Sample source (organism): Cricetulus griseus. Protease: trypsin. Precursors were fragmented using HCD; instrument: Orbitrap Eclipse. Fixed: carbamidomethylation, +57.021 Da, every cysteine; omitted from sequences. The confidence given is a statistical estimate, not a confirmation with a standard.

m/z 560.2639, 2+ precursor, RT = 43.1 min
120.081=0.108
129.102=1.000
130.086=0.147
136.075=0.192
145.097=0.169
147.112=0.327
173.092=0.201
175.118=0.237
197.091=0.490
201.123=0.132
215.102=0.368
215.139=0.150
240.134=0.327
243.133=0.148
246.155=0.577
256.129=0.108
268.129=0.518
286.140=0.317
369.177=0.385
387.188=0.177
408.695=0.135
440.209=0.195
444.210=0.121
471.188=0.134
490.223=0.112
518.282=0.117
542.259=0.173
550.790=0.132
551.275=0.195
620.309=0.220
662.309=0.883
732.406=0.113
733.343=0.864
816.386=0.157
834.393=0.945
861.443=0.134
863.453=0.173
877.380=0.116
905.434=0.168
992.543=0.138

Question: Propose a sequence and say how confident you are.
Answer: (+42.01)-ATATATAEDAR
Reliability: 0.99
Could also be: n/a

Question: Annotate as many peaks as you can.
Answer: 145.097 -> int. TA-CO | 173.092 -> int. TA | 175.118 -> y1 | 197.091 -> b2-H2O | 215.102 -> b2 | 246.155 -> y2 | 268.129 -> b3-H2O | 286.140 -> b3 | 369.177 -> b4-H2O | 387.188 -> b4 | 408.695 -> y8-H2O++ | 440.209 -> b5-H2O | 444.210 -> y9-H2O++ | 490.223 -> y4 | 662.309 -> y6 | 733.343 -> y7 | 816.386 -> y8-H2O | 834.393 -> y8 | 905.434 -> y9

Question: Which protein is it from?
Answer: DNA repair protein complementing XP-A cells homolog (Xpa, A0A061IDT3), residues 2 to 12.

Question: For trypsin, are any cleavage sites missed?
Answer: Missed cleavages: none.